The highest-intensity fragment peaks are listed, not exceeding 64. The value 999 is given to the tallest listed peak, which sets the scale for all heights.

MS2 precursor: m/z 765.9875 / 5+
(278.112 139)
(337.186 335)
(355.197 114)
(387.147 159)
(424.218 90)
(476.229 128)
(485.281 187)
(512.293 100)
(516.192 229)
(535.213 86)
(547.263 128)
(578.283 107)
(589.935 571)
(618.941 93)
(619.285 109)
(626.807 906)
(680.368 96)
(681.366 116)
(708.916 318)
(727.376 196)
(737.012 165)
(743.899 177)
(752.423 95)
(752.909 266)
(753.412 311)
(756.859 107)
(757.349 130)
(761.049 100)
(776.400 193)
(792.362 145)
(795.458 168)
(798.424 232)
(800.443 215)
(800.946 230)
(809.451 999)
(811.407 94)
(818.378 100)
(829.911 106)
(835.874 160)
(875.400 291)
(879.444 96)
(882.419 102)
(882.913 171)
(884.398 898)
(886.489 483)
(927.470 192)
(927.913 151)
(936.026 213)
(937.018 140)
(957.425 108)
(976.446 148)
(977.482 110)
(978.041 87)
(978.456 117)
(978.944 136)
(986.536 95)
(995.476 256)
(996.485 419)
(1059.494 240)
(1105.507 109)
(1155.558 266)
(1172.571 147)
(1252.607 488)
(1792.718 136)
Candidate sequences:
1. NSPVTKTPPRDLPTIPGVTSPSSDEPPMEASQSHLR | 90%
Mods: none
Molecular formula: C163H265N47O57S
Calculated monoisotopic mass: 3824.9003 Da
Explained intensity: 62%
Bond coverage: 14 of 35
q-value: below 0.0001
From protein: Eukaryotic translation initiation factor 4E-binding protein 1 (EIF4EBP1, Q13541)
Taxon: Homo sapiens
Neutral mass: 3824.901 Da
Stretches of unproven order: N1-T14, P16-G17, S23-E25, P27-M28, S31-Q32, S33-R36
Fragment assignments: 355.197 is PGVT internal, 512.293 is y4, 516.192 is PSSDE internal, 578.283 is y10^2+, 589.935 is y16^3+, 618.941 is y17^3+, 626.807 is y11^2+, 680.368 is PRDLPT internal, 727.376 is y6, 737.012 is y21^3+, 743.899 is b14-H2O^2+, 752.909 is b14^2+, 753.412 is b14^2+ M+1, 792.362 is y14^2+, 798.424 is y7, 800.443 is b15-H2O^2+, 800.946 is b15-NH3^2+, 809.451 is b15^2+, 835.874 is y15^2+, 875.400 is y16-H2O^2+, 884.398 is y16^2+, 886.489 is b17^2+, 927.470 is y8, 927.913 is y17^2+, 936.026 is b18^2+, 978.041 is b19-NH3^2+, 978.456 is y18^2+, 986.536 is b19^2+, 1155.558 is y10, 1252.607 is y11

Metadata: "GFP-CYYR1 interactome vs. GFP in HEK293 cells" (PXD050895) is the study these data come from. Species of origin: Homo sapiens. The sample: strain: HEK293; material: cell lysate; extract: GFP-Trap affinity pull-down. enzyme=trypsin. Instrument = Q Exactive HF-X; fragmentation = HCD.